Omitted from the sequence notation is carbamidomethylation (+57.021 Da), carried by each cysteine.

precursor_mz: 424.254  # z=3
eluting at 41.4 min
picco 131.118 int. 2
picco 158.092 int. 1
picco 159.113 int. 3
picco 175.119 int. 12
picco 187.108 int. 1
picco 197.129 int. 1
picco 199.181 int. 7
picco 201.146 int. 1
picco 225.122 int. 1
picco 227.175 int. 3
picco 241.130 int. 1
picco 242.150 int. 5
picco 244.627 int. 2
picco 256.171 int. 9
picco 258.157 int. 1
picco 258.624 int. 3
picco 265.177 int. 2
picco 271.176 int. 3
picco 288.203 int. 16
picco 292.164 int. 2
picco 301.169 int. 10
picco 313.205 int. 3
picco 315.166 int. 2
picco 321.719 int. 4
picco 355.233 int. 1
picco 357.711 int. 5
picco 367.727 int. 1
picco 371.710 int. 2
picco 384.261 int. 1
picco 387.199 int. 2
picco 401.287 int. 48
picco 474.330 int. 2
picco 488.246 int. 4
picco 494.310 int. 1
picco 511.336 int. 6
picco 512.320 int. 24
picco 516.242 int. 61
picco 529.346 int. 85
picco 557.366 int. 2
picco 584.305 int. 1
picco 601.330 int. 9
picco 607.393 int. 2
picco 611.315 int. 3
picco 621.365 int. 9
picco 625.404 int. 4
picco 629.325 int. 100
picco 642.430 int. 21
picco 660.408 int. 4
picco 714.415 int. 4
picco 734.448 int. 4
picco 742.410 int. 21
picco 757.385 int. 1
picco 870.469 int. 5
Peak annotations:
- 158.092: y1-NH3
- 175.119: y1
- 199.181: int IL-CO
- 201.146: y3++
- 227.175: int IL
- 241.130: b2-NH3
- 242.150: int LQ
- 258.157: b2
- 258.624: b4++
- 265.177: y4++
- 271.176: y2-NH3
- 288.203: y2
- 313.205: y5-NH3++
- 315.166: b5++
- 321.719: y5++
- 355.233: int ILQ
- 371.710: b6++
- 384.261: y3-NH3
- 387.199: b3
- 401.287: y3
- 488.246: a4
- 511.336: y4-H2O
- 512.320: y4-NH3
- 516.242: b4
- 529.346: y4
- 601.330: a5
- 611.315: b5-H2O
- 625.404: y5-NH3
- 629.325: b5
- 642.430: y5
- 714.415: a6
- 742.410: b6
- 870.469: b7
Proposed peptide: TREEILQLLR
P(correct): 0.99
Modified residues: none; Matched intensity: 88%; Cleavages seen: 8 of 9; Stretches of unproven order: T1-R2

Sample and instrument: The sample: run type: standard. MS2 fragmentation method: HCD. The sample consists of synthetic peptides.